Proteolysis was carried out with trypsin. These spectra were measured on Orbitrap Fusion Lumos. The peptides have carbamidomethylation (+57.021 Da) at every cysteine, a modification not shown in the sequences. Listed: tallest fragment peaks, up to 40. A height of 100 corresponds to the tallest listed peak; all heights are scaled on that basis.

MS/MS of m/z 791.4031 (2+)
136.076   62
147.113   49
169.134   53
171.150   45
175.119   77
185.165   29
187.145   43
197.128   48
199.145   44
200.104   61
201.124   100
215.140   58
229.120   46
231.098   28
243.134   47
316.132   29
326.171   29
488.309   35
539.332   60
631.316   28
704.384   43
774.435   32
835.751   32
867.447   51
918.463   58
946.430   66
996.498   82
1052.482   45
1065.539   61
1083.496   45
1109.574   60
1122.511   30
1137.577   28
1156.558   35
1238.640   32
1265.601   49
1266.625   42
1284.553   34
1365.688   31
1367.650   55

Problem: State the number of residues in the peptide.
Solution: Residues: 13.

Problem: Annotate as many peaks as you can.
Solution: y1+ at 147.113, y4+ at 488.309, y6+ at 704.384, y7+ at 867.447, y8+ at 996.498, y9+ at 1109.574, y11+ at 1367.650, b2+ at 215.140, b2-H2O+ at 197.128, b3-H2O+ at 326.171, a2+ at 187.145, immonium Y at 136.076

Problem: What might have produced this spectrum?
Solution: LTEELEYTDLLDK
Match confidence: secure, 99%

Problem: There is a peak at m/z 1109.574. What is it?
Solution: What appears at m/z 1109.574 is y9+, namely the last 9 residues (LEYTDLLDK), charge 1+.

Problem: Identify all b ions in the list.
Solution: b2.

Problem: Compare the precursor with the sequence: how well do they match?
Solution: m/z calculated: 791.3983. Resulting error: +6.0 ppm.

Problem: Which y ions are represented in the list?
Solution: y1, y4, y6, y7, y8, y9 and y11.